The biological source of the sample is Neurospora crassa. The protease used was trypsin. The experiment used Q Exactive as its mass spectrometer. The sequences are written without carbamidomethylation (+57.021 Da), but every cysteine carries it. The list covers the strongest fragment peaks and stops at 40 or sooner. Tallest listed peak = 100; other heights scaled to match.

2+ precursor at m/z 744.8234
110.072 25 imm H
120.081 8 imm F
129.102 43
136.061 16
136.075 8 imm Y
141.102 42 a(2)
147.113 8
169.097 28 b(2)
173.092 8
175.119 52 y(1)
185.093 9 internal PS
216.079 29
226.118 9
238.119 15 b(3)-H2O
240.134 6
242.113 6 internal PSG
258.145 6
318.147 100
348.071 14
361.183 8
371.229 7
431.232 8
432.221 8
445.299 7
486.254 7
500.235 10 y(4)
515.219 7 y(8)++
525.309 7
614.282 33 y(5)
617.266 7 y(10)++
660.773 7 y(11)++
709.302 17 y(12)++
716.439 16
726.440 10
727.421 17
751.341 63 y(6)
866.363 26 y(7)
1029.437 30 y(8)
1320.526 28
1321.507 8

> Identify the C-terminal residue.
R = arginine.

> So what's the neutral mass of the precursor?
The value is 1487.632 Da, the product of (m/z − 1.00728) and 2.

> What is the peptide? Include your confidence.
APSGFYDHNGHMR 99%

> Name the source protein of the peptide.
pH-response transcription factor pacc-1 (pacc-1, Q7RVQ8), residues 214 to 226.

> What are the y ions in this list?
y1, y4, y5, y6, y7, y8, y10, y11 and y12.